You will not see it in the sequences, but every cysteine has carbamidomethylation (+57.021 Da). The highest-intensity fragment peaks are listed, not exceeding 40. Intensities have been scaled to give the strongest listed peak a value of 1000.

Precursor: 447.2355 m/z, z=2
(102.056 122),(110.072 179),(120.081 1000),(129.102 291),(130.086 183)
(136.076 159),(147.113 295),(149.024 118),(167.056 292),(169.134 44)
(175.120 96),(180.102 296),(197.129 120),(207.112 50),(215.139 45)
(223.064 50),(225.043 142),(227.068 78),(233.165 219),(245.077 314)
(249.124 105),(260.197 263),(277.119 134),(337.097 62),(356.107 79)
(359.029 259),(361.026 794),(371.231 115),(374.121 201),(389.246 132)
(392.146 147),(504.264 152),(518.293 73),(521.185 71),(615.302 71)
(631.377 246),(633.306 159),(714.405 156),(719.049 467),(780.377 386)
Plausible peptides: {"IFEDELK": "99%"}
Monoisotopic mass: 892.4542 Da | Precursor mass error: +2.5 ppm | Matched intensity: 48% | Backbone bonds with an ion: 6 of 6 | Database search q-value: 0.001 | Protein match: Glutamine--fructose-6-phosphate aminotransferase [isomerizing] (glmS, S5ZNS0) | Protein positions: 436-442 | Precursor neutral mass: 892.456 Da
Ion assignments: 147.113 y1 +K, 260.197 y2 +L, 389.246 y3 +E, 504.264 y4 +D, 633.306 y5 +E, 780.377 y6 +F, 129.102 y1-H2O, 130.086 y1-NH3, 371.231 y3-H2O, 615.302 y5-H2O, 233.165 a2, 356.107 internal EDE-H2O, 374.121 internal EDE, 392.146 internal FED, 521.185 internal FEDE, 102.056 immonium E, 120.081 immonium F

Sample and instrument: Sample details: organism: Treponema pedis; material: cell pellet. Enzyme used for proteolysis: trypsin. The instrument in this experiment was Q Exactive.